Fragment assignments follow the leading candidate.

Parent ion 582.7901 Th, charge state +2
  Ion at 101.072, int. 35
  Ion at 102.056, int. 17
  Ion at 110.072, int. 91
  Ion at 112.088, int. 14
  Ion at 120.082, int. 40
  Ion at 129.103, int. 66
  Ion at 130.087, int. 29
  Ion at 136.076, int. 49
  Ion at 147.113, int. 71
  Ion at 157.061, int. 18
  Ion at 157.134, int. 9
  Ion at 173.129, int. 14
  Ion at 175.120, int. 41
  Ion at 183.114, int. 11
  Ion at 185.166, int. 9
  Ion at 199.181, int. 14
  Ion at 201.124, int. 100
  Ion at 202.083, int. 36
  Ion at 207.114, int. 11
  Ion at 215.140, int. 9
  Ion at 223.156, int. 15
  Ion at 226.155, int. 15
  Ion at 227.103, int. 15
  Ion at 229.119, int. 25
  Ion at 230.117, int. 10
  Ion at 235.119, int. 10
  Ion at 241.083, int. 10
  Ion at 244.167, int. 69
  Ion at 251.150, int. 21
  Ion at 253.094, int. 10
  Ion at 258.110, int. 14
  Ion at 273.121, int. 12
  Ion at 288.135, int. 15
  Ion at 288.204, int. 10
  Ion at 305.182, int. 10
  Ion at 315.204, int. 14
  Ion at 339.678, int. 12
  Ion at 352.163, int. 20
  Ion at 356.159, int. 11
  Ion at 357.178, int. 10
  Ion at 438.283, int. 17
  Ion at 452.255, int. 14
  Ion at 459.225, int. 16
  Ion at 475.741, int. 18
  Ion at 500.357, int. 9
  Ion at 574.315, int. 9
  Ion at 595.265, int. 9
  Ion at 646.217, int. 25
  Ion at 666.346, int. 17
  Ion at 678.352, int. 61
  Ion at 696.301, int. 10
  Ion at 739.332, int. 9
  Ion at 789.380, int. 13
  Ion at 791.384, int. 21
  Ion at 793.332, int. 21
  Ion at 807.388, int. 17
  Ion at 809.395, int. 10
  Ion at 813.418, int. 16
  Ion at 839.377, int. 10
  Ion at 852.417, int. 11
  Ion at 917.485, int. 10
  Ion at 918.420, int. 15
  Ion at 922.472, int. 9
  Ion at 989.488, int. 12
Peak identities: 101.072 imm. Q; 102.056 imm. E; 120.082 imm. F; 129.103 y1-H2O; 130.087 y1-NH3; 147.113 y1; 201.124 a2; 229.119 b2; 305.182 y3; 339.678 y6^2; 357.178 b3; 452.255 y4; 459.225 y8-H2O^2; 678.352 y6; 789.380 y7-H2O; 807.388 y7; 918.420 y8-NH3
Potential peptides: {"DLQEPEFSAK selected as M+1": "85%"}
PTMs: none | Chemical formula: C51H78N12O19 | Explained intensity: 40% | Observed mass: 1163.566 Da (M+1 peak) | Residues whose order the peaks leave open: D1-L2, P5-E6, S8-A9

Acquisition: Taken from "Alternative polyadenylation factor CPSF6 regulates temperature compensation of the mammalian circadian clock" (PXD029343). The sample comes from Homo sapiens. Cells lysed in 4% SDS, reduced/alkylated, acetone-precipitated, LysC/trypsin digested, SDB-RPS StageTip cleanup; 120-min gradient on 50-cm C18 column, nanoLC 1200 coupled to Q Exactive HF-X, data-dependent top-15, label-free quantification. Recorded for this sample: strain: U-2 OS; material: cells. Digestion of the proteins employed trypsin. Peptide fragmentation: HCD.